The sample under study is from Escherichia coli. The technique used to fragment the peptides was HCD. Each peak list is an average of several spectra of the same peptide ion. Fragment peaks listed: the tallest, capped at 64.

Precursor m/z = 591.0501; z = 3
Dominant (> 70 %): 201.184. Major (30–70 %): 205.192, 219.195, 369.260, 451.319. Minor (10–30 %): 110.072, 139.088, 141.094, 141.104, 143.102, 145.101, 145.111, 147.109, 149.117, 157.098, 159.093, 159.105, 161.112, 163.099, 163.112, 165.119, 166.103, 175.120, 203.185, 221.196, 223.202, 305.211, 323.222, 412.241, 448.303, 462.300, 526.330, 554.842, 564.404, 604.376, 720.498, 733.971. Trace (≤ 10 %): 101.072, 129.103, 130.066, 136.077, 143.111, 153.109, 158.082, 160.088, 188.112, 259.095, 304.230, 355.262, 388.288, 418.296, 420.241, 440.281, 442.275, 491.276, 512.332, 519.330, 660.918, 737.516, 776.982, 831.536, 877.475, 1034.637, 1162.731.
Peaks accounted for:
451.319 y1
564.404 y2
720.498 y4
1034.637 y6
737.516 b1
369.260 b1^2+
462.300 b2^2+
526.330 b3^2+
554.842 b4^2+
604.376 b5^2+
660.918 b6^2+
101.072 imm(Q)
159.093 imm(W)
305.211 whole tag
Likeliest peptide: (+304.21)-K(+304.21)WQGVIK(+304.21)
Match confidence: confident, 99%
Runners-up: none in contention
Theoretical neutral mass: 1770.1284 Da; Matched intensity: 24%; Bonds covered: 6 of 6; Organism: Escherichia coli